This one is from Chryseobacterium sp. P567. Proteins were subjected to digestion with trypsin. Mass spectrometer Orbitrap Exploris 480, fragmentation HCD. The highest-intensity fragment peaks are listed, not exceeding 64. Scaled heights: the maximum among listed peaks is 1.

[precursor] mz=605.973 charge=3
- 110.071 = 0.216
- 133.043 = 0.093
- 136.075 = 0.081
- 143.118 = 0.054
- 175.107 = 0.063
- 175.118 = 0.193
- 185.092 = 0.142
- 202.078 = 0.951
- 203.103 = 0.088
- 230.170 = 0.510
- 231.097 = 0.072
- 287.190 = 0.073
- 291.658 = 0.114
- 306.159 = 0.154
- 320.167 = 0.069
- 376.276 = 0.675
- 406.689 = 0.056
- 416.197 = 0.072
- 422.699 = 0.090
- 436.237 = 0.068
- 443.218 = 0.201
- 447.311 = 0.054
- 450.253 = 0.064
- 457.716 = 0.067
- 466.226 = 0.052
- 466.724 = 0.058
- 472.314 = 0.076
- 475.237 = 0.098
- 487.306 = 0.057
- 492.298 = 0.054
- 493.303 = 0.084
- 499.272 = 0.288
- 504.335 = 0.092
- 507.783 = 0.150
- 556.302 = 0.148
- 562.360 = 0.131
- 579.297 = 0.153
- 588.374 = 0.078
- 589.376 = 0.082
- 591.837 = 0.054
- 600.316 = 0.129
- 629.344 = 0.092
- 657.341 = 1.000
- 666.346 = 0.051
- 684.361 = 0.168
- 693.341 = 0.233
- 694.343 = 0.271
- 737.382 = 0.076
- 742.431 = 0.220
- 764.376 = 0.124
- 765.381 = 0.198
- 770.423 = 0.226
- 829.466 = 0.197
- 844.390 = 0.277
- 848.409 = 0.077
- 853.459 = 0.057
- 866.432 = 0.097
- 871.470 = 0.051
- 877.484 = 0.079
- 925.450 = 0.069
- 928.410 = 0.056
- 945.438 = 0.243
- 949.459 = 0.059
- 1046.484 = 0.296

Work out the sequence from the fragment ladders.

Since the precursor at m/z 605.973 has charge 3+, its neutral mass is 1814.897 Da.

Beginning at water plus a proton (19.018), read the y ions from the C-terminus:
y1 175.118: +156.100 = R
y2 306.159: +131.041 = M
y3 443.218: +137.059 = H
y4 556.302: +113.084 = L/I
y5 684.361: +128.059 = Q
y6 844.390: +160.029 = C(+57.02)
y7 945.438: +101.048 = T
y8 1046.484: +101.046 = T
MH+ minus the last y ion: 769.42 = an unread stretch

b ions in order from the N-terminus, measured from a proton (1.007):
b1 287.190: +286.183 = G with the terminal +229.16
b3 499.272: +212.082 = tentatively D + P, order unknown
b4 600.316: +101.044 = T
b5 657.341: +57.025 = G
b6 770.423: +113.082 = L/I
b7 871.470: +101.047 = T

Putting the steps together: (tmt)-G(212.082 Da)TGLTTC(cam)QLHMR. This is not a full sequence. L = Leu or Ile.

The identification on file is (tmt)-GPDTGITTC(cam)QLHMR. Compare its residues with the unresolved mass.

Gap 212.082 -> PD (212.080)
Its calculated mass is 1814.897 Da, and the precursor gives 1814.897.

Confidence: very high
Labelled peaks: y1 +R 175.118; y2 +M 306.159; y3 +H 443.218; y4 +L 556.302; y5 +Q 684.361; y6 +C(cam) 844.390; y6++ 422.699; y7 +T 945.438; y8 +T 1046.484; b1 +(tmt)-G 287.190; b3 +PD 499.272; b4 +T 600.316; b5 +G 657.341; b6 +I 770.423; b7 +T 871.470; y7-NH3 928.410; b7-H2O 853.459; a5 629.344; a6 742.431; imm. H 110.071; imm. C(cam) 133.043; whole tag 230.170